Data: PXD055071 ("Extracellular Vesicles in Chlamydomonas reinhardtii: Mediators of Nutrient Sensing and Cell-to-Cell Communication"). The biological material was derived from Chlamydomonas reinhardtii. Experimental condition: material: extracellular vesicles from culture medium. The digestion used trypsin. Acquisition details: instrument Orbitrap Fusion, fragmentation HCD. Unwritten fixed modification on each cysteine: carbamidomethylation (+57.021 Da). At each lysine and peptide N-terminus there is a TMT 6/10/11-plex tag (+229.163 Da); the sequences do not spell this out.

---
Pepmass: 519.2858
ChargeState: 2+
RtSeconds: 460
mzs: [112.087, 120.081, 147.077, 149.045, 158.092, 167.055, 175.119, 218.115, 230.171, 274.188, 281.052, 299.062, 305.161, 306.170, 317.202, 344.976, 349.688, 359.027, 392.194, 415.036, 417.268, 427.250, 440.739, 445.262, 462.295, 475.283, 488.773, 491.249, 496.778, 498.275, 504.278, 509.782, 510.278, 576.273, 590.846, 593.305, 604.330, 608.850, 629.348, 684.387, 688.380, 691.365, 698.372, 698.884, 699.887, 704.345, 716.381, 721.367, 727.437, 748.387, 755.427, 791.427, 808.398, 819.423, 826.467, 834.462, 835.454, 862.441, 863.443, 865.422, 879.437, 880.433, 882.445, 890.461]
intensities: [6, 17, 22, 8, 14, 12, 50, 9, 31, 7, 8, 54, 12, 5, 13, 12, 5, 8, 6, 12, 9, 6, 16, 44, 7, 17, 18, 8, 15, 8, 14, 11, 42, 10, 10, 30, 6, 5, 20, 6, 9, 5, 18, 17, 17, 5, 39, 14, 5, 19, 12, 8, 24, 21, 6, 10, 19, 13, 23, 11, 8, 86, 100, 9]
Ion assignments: 112.087 immonium R-NH3, 120.081 immonium F, 158.092 y1-NH3, 175.119 y1, 230.171 intact tag, 305.161 y2-NH3, 317.202 b1, 392.194 y3-NH3, 417.268 a2, 427.250 b2-H2O, 445.262 b2, 510.278 parent-H2O++, 576.273 y5-NH3, 593.305 y5, 629.348 b4, 688.380 a5, 698.372 b5-H2O, 704.345 y6-NH3, 716.381 b5, 721.367 y6, 835.454 a6, 863.443 b6
Possible sequences:
- SQPSSFR, 98%
Mods: only the fixed ones
Calculated mass: 1036.5504 Da
Error: +6.4 ppm
Bond coverage: 5 of 6
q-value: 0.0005
Neutral mass: 1036.557 Da